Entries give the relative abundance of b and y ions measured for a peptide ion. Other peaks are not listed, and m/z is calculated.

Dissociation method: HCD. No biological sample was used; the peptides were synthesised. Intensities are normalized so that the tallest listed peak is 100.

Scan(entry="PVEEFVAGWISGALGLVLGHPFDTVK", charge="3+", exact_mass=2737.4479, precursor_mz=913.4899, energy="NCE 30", mz_array=[147.113,197.128,326.171,347.229,422.222,455.214,556.809,602.282,609.324,701.350,706.377,772.388,805.949,829.409,843.436,862.491,900.457,955.530,984.041,1013.541,1015.488,1019.560,1069.094,1112.610,1225.694,1282.715,1395.799,1523.858,1610.890], intensity_array=[23.3,58.0,63.5,13.1,8.9,58.0,11.0,74.0,7.4,49.6,90.1,30.1,46.8,35.4,29.3,28.8,100.0,9.0,39.7,63.4,29.2,36.8,32.7,54.1,21.8,65.0,21.2,19.8,24.5], ann=["y1","b2","b3","y3","y7²⁺","b4","y10²⁺","b5","y5","b6","y6","b7","y16²⁺","b8","y7","y17²⁺","y8","y18²⁺","y19²⁺","y9","b9","y20²⁺","y21²⁺","y10","y11","y12","y13","y15","y16"])

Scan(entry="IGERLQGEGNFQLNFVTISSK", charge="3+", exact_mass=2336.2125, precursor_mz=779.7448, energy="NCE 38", mz_array=[147.113,171.113,234.145,321.177,434.261,456.257,527.767,535.309,601.302,634.377,697.399,754.421,781.445,883.463,895.488,940.485,941.489,1008.572,1054.528,1201.596,1329.655], intensity_array=[54.6,28.5,27.9,100.0,37.5,29.8,22.2,71.1,30.8,34.6,55.0,22.8,20.9,46.9,47.5,35.3,29.1,25.9,92.0,19.3,20.2], ann=["y1","b2","y2","y3","y4","b4","b10²⁺","y5","b11²⁺","y6","b6","b7","y7","b8","y8","b9","y17²⁺","y9","b10","b11","b12"])

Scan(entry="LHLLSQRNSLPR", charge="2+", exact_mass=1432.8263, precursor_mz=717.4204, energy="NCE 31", mz_array=[175.119,251.150,272.172,364.234,385.256,472.288,477.318,525.296,535.807,581.838,586.331,592.349,660.878,848.510,1049.585,1070.607,1162.669], intensity_array=[100.0,56.9,15.3,33.6,4.9,4.9,4.8,6.3,4.6,4.1,7.5,10.1,7.6,3.6,5.9,3.2,18.3], ann=["y1","b2","y2","b3","y3","y4","b4","b9²⁺","y9²⁺","b10²⁺","y5","y10²⁺","y11²⁺","b7","b9","y9","b10"])

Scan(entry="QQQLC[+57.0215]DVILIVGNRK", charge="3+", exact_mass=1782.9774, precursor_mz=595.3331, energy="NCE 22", mz_array=[147.113,237.643,257.124,287.177,343.719,385.183,400.261,417.257,456.803,474.278,498.267,506.337,563.851,573.347,643.866,686.431,700.408,764.437,773.325,799.515,819.443,828.467,872.393,912.599,985.477,1098.561], intensity_array=[1.5,0.8,9.6,2.7,3.1,0.7,5.4,1.2,3.6,10.3,1.3,3.5,20.7,12.1,100.0,8.1,63.9,42.7,1.3,6.5,0.8,1.6,2.8,1.6,1.9,0.8], ann=["y1","y4²⁺","b2","y5²⁺","y6²⁺","b3","y7²⁺","y3","y8²⁺","y4","b4","y9²⁺","y10²⁺","y5","y11²⁺","y6","y12²⁺","y13²⁺","b6","y7","b14²⁺","y14²⁺","b7","y8","b8","b9"])

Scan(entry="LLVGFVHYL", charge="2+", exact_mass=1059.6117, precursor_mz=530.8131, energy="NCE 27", mz_array=[132.102,227.175,295.165,326.244,383.265,417.729,432.224,465.266,530.334,531.293,678.361,735.382,766.461,834.451,929.524,947.535], intensity_array=[5.8,65.7,2.5,4.5,1.1,9.2,17.6,0.8,16.3,8.0,7.8,50.6,1.1,100.0,0.9,11.9], ann=["y1","b2","y2","b3","b4","y7²⁺","y3","b8²⁺","b5","y4","y5","y6","b7","y7","b8","y8"])

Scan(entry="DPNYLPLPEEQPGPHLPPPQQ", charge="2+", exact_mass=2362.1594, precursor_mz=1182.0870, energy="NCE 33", mz_array=[147.076,213.087,275.135,327.130,372.188,469.241,490.193,566.293,603.277,679.377,700.330,775.884,813.414,880.952,913.489,937.494,970.510,1067.563,1195.622,1324.664,1550.760,1760.897], intensity_array=[3.2,14.9,1.8,63.1,15.9,37.2,88.9,100.0,58.6,4.5,7.4,11.1,5.2,5.3,3.3,1.9,1.8,15.3,32.8,1.1,5.0,1.5], ann=["y1","b2","y2","b3","y3","y4","b4","y5","b5","y6","b6","y14²⁺","b7","y16²⁺","y8","y17²⁺","y9","y10","y11","y12","y14","y16"])

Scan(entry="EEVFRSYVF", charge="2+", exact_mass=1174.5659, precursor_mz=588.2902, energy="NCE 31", mz_array=[166.086,259.092,265.155,818.420,911.426,917.488,1010.494], intensity_array=[100.0,24.8,32.3,39.6,40.1,44.3,34.5], ann=["y1","b2","y2","y6","b7","y7","b8"])

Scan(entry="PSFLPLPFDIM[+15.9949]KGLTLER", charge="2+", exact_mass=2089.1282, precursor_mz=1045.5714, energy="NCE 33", mz_array=[175.119,185.092,304.162,332.160,417.246,445.245,542.297,688.399,718.384,816.494,823.453,1076.613,1435.761,1645.898], intensity_array=[12.6,22.7,11.3,100.0,44.0,30.2,13.5,9.0,22.5,8.8,6.5,11.2,19.7,18.8], ann=["y1","b2","y2","b3","y3","b4","b5","y6","y12²⁺","y7","y14²⁺","y9","y12","y14"])

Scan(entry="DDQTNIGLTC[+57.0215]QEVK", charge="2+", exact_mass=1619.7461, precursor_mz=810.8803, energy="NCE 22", mz_array=[147.113,231.061,246.181,359.120,375.224,460.167,503.282,574.210,663.313,687.294,695.853,744.316,764.361,857.400,877.445,934.466,958.448,1047.550,1161.593,1262.641,1474.648], intensity_array=[6.9,2.8,3.5,7.7,2.5,9.5,2.8,11.5,9.2,36.6,6.2,2.8,29.0,6.4,9.2,100.0,2.2,21.0,15.9,10.8,2.8], ann=["y1","b2","y2","b3","y3","b4","y4","b5","y5","b6","y12²⁺","b7","y6","b8","y7","y8","b9","y9","y10","y11","b13"])

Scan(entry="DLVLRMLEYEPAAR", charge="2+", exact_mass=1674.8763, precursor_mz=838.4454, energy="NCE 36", mz_array=[175.119,229.118,246.156,328.187,414.246,597.372,706.352,724.390,780.932,835.394,948.479,970.539,1079.519,1133.602,1235.620,1262.645,1430.735], intensity_array=[57.5,39.2,3.2,26.5,100.0,10.9,28.7,7.7,85.7,23.3,20.3,27.8,33.6,13.0,14.9,44.9,4.8], ann=["y1","b2","y2","b3","y4","b5","y6","y12²⁺","y13²⁺","y7","y8","b8","y9","b9","y10","b10","b12"])

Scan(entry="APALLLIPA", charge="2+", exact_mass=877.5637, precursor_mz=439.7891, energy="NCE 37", mz_array=[169.097,187.108,240.134,353.218,466.302], intensity_array=[14.6,100.0,10.9,11.6,13.2], ann=["b2","y2","b3","b4","b5"])

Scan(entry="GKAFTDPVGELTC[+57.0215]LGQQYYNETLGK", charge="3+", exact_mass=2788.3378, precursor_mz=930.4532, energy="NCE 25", mz_array=[147.113,159.113,186.124,204.134,317.218,418.266,505.277,547.309,558.290,608.814,620.304,622.301,661.352,688.829,707.354,745.371,773.882,787.369,816.425,824.415,837.893,837.911,873.446,894.435,901.941,983.472,987.467,987.478,1002.489,1085.528,1115.537,1216.621,1243.595,1300.617,1302.618,1376.651,1413.701,1489.736,1546.757], intensity_array=[13.6,5.4,16.6,63.0,25.5,33.4,11.3,20.8,11.4,17.5,48.6,7.3,39.3,40.4,8.7,38.4,14.6,21.0,26.2,80.5,39.6,39.6,14.9,26.4,32.9,28.2,100.0,100.0,31.0,17.5,83.1,24.6,18.8,90.5,19.2,21.0,27.0,20.7,15.7], ann=["y1","y3²⁺","b2","y2","y3","y4","b5","y5","b11²⁺","b12²⁺","b6","y10²⁺","y6","b13²⁺","y12²⁺","b14²⁺","b15²⁺","y13²⁺","b8","y7","y14²⁺","b16²⁺","b9","y15²⁺","b17²⁺","b18²⁺","y17²⁺","y8","b10","y19²⁺","y9","b12","y10","y11","y23²⁺","b13","y12","b14","b15"])

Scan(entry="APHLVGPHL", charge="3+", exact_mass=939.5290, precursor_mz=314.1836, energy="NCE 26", mz_array=[132.102,153.582,169.097,261.655,269.161,306.156,366.214,386.727,405.224,419.240,423.235,435.253,522.303,575.330,635.388,772.446], intensity_array=[12.6,2.9,5.3,4.2,49.2,28.7,26.1,99.1,8.1,6.6,77.7,73.6,67.6,3.1,100.0,26.7], ann=["y1","b3²⁺","b2","y5²⁺","y2","b3","y3","y7²⁺","b8²⁺","b4","y4","y8²⁺","y5","b6","y6","y7"])